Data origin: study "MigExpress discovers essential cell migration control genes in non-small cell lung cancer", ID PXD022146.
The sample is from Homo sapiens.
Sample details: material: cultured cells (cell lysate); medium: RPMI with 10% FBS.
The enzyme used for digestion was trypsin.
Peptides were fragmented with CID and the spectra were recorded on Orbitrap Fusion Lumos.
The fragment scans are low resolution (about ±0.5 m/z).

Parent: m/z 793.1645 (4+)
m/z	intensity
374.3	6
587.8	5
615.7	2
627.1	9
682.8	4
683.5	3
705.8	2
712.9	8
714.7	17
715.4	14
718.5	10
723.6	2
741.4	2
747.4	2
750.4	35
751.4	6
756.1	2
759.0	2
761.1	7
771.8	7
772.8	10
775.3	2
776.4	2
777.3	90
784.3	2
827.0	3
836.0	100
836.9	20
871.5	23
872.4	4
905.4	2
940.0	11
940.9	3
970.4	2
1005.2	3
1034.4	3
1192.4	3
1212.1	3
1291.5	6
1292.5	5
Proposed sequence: [TMT6plex]-ASM[Oxidation]QLEETGVHAPGASQPSALDQSK[TMT6plex]R
Confidence: 0.90
Close rivals: none in contention
Mods: a TMT 6/10/11-plex tag on the N-terminus, oxidation on M3 and a TMT 6/10/11-plex tag on K25
Formula: C127[13C]8H223N37[15N]2O46S
Precursor mass error: +1.6 ppm
Explained intensity: 54%
Observed mass: 3168.629 Da
Residues the ladder does not order: A1-L5, T8-G9, P13-G14, S16-Q17, P18-D22, Q23-R26
Ions assigned: y_4^2 374.3; y_16^3 627.1; y_19^3 712.9; b_11^2 714.7; y_11^2 723.6; y_4 747.4; b_12^2 750.4; y_12^2 759.0; b_5 776.4; y_14^2 836.0; y_15^2 871.5; b_6 905.4; y_16^2 940.0; b_17^2 970.4; b_7 1034.4; b_9 1192.4; b_22^2 1212.1; b_10 1291.5; b_10 13C 1292.5